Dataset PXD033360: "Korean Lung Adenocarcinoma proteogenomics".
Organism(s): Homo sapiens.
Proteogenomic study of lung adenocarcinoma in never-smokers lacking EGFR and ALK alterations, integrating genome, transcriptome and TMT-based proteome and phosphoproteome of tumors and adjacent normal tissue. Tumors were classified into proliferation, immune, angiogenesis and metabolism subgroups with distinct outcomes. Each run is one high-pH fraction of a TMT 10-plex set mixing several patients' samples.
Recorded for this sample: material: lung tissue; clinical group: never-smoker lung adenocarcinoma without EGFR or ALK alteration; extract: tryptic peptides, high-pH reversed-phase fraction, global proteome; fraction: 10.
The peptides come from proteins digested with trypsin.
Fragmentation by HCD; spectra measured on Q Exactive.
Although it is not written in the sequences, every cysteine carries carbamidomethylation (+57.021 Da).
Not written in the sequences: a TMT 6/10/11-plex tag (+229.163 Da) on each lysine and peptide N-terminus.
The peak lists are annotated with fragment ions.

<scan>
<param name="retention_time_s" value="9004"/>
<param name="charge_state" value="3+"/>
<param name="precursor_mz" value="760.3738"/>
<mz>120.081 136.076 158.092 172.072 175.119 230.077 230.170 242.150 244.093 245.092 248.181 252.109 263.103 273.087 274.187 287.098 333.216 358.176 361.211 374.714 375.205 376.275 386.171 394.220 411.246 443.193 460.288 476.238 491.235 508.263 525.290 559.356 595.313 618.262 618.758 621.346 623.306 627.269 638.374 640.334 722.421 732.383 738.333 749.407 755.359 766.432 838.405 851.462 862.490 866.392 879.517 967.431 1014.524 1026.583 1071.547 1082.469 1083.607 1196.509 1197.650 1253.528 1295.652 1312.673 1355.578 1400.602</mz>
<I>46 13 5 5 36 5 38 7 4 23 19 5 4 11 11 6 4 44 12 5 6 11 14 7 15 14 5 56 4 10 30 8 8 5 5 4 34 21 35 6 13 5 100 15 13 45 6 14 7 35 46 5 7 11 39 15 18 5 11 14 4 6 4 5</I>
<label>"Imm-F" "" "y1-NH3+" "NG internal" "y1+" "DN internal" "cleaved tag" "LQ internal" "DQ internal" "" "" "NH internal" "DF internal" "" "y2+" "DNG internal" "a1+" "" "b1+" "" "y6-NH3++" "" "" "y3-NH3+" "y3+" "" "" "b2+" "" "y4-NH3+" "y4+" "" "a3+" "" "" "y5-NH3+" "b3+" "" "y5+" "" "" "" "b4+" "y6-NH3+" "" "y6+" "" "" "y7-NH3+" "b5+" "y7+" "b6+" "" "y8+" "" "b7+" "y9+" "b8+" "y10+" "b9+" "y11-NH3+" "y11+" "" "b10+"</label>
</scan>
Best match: MDFDQTDNGFLQLNHVR
Confidence: 0.99
Runners-up: none close
Modified residues: only the fixed ones; Molecular formula: C96[13C]4H152N27[15N]O31S; Protein match: Peroxisomal acyl-coenzyme A oxidase 2 (ACOX2, Q99424); Position in protein: 245-261; Species: Homo sapiens; Neutral mass: 2278.100 Da; Order not fixed by the main ion series: none